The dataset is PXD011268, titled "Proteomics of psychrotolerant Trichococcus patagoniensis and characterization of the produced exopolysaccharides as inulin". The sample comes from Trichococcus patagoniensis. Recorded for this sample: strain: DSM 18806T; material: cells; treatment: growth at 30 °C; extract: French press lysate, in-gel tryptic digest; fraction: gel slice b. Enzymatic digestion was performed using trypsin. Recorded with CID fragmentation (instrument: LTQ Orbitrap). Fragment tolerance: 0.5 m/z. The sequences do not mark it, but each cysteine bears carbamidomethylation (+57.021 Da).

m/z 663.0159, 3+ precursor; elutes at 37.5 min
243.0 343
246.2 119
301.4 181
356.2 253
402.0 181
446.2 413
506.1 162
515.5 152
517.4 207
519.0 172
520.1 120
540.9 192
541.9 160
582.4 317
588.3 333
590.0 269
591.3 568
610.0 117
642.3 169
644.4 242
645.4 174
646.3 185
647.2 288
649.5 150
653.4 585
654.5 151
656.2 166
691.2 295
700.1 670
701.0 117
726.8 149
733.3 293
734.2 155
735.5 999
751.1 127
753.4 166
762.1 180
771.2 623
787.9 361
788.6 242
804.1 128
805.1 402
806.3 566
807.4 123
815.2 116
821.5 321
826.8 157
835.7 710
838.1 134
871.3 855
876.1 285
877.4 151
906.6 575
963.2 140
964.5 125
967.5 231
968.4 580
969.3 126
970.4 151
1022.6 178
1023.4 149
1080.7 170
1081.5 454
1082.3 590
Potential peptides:
  KAQTPEEVQGLFAAAEAAR	high
Chemical formula: C86H139N25O29
Calculated monoisotopic mass: 1986.0171 Da
Mass error: +4.4 ppm
Explained intensity: 27%
Species: Trichococcus patagoniensis
Measured neutral mass: 1986.026 Da
Residues whose order the peaks leave open: K1-Q9, G10-L11, F12-A13, A18-R19
Labelled peaks: 871.3 is b17++, 835.7 is b16++, 700.1 is b13++, 591.3 is b11++, 806.3 is y8, 446.2 is y4, 588.3 is y6, 517.4 is y5, 642.3 is y7-NH3, 506.1 is b9++, 807.4 is y8 13C, 246.2 is y2